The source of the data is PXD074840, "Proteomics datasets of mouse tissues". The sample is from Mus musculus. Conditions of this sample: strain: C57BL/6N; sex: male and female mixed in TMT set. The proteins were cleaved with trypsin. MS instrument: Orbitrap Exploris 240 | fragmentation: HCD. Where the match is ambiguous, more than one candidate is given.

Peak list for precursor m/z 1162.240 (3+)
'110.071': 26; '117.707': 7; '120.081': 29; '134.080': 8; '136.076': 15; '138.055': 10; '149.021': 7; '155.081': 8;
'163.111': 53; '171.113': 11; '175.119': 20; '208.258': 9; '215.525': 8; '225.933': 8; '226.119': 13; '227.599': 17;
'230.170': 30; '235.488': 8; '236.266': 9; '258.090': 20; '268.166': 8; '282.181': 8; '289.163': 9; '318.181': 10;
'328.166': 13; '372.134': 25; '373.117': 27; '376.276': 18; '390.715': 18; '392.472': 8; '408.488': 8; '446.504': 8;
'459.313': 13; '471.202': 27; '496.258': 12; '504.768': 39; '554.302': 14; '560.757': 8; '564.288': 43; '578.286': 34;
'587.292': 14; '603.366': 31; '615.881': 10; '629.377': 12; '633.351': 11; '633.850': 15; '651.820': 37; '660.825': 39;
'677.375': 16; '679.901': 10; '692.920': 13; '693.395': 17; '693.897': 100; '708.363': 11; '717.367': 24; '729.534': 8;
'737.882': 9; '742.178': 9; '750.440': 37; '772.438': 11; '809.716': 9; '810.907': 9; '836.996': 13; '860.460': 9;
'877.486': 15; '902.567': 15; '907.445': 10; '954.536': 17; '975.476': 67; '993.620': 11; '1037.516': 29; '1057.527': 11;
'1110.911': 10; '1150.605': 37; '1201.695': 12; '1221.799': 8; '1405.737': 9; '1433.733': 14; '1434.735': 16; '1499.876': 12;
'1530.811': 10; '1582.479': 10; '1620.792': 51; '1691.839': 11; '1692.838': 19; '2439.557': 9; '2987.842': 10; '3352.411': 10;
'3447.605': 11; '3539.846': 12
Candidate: TK(tmt)GSPC(cam)DPTFILSC(cam)APC(cam)NVIC(cam)SIIFQNR
Probability correct: 0.99
Molecular formula: C147[13C]4H243N40[15N]O45S4 | Share of listed intensity explained: 45% | Bond coverage: 16 of 27 | Protein: Cytochrome P450 2C29 (Cyp2c29, Q64458) | Neutral mass: 3483.698 Da | Order not shown by the fragments: T1-K2, G3-S4, P5-C6, P8-T9, L12-C14, P16-V19, S22-I23, F25-Q26
Peak annotations:
120.081 immonium F
175.119 y1
230.170 whole tag
289.163 y2
372.134 int(PC(cam)N)
373.117 int(PC(cam)D)
459.313 b2
471.202 int(PC(cam)NV)
564.288 y4
578.286 b9-H2O++
587.292 b9++
603.366 b4
651.820 b10-H2O++
660.825 b10++
677.375 y5
708.363 b11-H2O++
717.367 b11++
810.907 y13++
860.460 b6
877.486 y7
975.476 b7
1037.516 y8
1150.605 y9
1405.737 a11
1433.733 b11
1434.735 b11 M+1
1620.792 y13
1691.839 y14
1692.838 y14 M+1